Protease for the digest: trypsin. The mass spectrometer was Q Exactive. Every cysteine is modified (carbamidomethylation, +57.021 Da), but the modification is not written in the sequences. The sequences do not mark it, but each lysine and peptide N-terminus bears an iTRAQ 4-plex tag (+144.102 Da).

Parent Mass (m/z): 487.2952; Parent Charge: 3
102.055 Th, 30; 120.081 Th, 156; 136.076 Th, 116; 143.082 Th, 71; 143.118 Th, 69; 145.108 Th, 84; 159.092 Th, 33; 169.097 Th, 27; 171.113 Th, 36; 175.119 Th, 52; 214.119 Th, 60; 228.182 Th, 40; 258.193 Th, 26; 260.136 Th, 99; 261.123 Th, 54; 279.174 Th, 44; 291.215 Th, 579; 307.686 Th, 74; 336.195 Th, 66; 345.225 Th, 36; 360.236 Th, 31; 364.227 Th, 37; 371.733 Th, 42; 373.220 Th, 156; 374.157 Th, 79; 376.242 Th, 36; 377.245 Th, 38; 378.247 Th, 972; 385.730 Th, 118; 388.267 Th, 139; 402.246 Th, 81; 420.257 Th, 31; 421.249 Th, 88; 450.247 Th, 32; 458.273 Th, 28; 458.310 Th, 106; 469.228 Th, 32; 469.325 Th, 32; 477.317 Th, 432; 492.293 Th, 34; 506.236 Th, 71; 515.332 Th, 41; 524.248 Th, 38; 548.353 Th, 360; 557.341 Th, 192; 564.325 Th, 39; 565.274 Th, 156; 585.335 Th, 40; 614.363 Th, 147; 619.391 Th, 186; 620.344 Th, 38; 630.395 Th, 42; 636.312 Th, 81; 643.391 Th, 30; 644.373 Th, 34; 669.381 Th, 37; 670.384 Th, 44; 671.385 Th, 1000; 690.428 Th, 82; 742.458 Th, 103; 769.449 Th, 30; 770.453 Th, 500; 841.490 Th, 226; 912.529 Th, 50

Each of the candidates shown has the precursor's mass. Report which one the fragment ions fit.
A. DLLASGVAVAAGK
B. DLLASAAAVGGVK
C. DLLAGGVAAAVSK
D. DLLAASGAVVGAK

Candidate C. Matched b and y ions per candidate: 5 for A, 5 for B, 14 for C and 4 for D.

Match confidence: 99%
Fragment ions: 671.385: b6 | 378.247: y2 | 291.215: y1 | 770.453: b7 | 477.317: y3 | 548.353: y4 | 841.490: b8 | 557.341: b4 | 619.391: y5 | 373.220: b2 | 614.363: b5 | 458.310: a3 | 742.458: a7 | 260.136: b1 | 145.108: tag ion | 690.428: y6 | 143.082: internal AA | 143.118: internal VA-CO | 214.119: internal GGV | 912.529: b9 | 171.113: internal VA | 345.225: a2 | 360.236: y2-H2O | 643.391: a6